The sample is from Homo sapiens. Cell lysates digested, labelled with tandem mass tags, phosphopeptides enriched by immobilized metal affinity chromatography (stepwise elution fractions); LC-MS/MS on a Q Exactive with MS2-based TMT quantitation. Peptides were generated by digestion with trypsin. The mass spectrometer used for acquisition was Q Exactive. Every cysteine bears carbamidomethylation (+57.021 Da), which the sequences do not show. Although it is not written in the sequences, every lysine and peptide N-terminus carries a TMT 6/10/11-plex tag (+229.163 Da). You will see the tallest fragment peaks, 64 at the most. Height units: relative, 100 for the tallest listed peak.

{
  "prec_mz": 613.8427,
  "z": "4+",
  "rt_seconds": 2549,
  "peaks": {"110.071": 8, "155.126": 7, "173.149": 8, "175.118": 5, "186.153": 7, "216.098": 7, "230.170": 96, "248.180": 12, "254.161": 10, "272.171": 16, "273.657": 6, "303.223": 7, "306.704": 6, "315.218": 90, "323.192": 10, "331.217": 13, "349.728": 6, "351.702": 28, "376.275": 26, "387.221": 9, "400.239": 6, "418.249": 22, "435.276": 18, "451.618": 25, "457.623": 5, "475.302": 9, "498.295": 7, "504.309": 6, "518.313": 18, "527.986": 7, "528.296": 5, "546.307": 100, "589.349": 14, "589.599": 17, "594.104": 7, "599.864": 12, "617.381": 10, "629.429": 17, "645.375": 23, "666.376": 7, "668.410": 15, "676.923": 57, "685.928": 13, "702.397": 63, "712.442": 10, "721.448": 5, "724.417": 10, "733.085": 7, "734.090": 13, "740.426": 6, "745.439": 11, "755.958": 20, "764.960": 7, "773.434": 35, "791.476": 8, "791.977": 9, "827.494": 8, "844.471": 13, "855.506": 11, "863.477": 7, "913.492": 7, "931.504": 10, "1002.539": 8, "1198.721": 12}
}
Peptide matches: {"TSQVGAASAPAKES[Phospho]PRK": 0.99}
Chemical formula: C94[13C]12H182N26[15N]3O34P; Share of listed intensity explained: 72%; Backbone bonds with an ion: 11 of 16; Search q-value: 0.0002; Measured neutral mass: 2451.342 Da; Order not shown by the fragments: P10-S14, P15-R16
Marked peaks:
376.275,y_1
629.429,y_3
315.218,y_3²⁺
331.217,b_1
418.249,b_2
546.307,b_3
645.375,b_4
702.397,b_5
773.434,b_6
844.471,b_7
931.504,b_8
1002.539,b_9
306.704,y_3-NH3²⁺
349.728,y_4-H3PO4²⁺
827.494,y_5-H3PO4
676.923,y_8-H3PO4²⁺
712.442,y_9-H3PO4²⁺
755.958,y_10-H3PO4²⁺
791.476,y_11-H3PO4²⁺
855.506,y_13-H3PO4²⁺
400.239,b_2-H2O
528.296,b_3-H2O
913.492,b_8-H2O
863.477,b_14-H3PO4²⁺
303.223,a_1
518.313,a_3
617.381,a_4
745.439,a_6
589.349,precursor-H3PO4⁴⁺
216.098,int(SQ)
254.161,int(PR)
230.170,whole tag
589.599,precursor-H3PO4⁴⁺+i
791.977,y_11-H3PO4²⁺+i